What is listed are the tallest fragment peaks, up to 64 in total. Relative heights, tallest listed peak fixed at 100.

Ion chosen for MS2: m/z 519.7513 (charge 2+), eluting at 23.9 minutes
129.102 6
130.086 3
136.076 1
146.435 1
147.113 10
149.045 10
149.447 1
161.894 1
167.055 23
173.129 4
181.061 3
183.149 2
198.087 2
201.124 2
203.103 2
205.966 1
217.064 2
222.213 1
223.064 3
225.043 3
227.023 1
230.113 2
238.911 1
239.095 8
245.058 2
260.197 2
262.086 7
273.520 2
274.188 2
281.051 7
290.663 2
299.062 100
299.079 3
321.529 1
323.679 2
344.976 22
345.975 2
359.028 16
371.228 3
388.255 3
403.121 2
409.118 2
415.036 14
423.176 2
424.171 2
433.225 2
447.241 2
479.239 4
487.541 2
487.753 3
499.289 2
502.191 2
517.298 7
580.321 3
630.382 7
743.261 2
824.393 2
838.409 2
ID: M[+15.9949]NM[+15.9949]LEQLK - very likely
Modifications: oxidation on M1 and oxidation on M3; Elemental formula: C42H75N11O15S2; Calculated mass: 1037.4886 Da; Intensity explained: 18%; Measured neutral mass: 1037.488 Da; Residues whose order the peaks leave open: M1-N2
Fragment ions: y1-18 at 129.102, y1-17 at 130.086, y1 at 147.113, b2-64 at 198.087, b2-17 at 245.058, y2 at 260.197, b2 at 262.086, y3-17 at 371.228, y3 at 388.255, b3 at 409.118, precursor-64^2 at 487.753, y4-18 at 499.289, y4 at 517.298, y5 at 630.382

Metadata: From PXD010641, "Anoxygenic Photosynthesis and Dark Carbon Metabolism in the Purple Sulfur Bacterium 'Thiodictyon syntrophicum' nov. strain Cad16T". The sample derives from Candidatus Thiodictyon syntrophicum str. Cad16. Sample details: strain: Cad16T; genome: GCA_002813775.1; material: cells from in situ dialysis bag culture; medium: autotrophic Pfennig's medium II; setting: Lake Cadagno chemocline, in situ. Protease for the digest: trypsin. Instrument = Q Exactive; fragmentation = HCD.